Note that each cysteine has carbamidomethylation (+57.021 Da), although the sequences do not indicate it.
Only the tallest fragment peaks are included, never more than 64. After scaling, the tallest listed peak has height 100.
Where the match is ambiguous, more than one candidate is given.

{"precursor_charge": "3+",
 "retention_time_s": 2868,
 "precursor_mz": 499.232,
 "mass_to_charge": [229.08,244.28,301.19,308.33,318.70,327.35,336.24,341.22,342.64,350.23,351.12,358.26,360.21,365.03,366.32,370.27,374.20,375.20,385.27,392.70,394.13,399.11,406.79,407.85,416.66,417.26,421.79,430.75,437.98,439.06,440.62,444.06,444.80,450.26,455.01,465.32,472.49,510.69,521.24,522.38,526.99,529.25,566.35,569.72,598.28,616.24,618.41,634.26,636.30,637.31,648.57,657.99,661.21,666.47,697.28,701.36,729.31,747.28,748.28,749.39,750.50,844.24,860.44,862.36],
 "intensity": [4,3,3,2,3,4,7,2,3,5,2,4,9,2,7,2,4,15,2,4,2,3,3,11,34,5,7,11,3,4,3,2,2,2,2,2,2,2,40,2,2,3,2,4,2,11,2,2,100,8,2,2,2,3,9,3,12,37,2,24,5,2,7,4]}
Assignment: YS(fo)HISMLDYNPK
P(correct): 45%
Competing matches: (fo)-YSHISMLDYNPK, 30%; YSHIS(fo)MLDYNPK, 10%
Precursor neutral mass: 1494.674 Da
Fragment assignments for the first candidate:
341.22: y3-NH3+
358.26: y3+
374.20: b6++
375.20: y6++
430.75: b7++
521.24: y4+
522.38: y4+ isotope
529.25: b4+
569.72: b9++
598.28: b5-H2O+
616.24: b5+
636.30: y5+
637.31: y5+ isotope
729.31: b6-H2O+
747.28: b6+
748.28: b6+ isotope
749.39: y6+
750.50: y6+ isotope
860.44: b7+

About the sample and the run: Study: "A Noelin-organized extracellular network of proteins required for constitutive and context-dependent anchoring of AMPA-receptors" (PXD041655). Species in the dataset: Mus musculus and Rattus norvegicus. Conditions of this sample: method: Orbitrap Elite, nanoLC-MS/MS, CID top-10, positive; genotype: wild type; treatment: affinity purification with anti-His-tag antibody. The protease here was trypsin. Fragmentation was done with CID. Expect fragment mass errors of up to 0.5 m/z.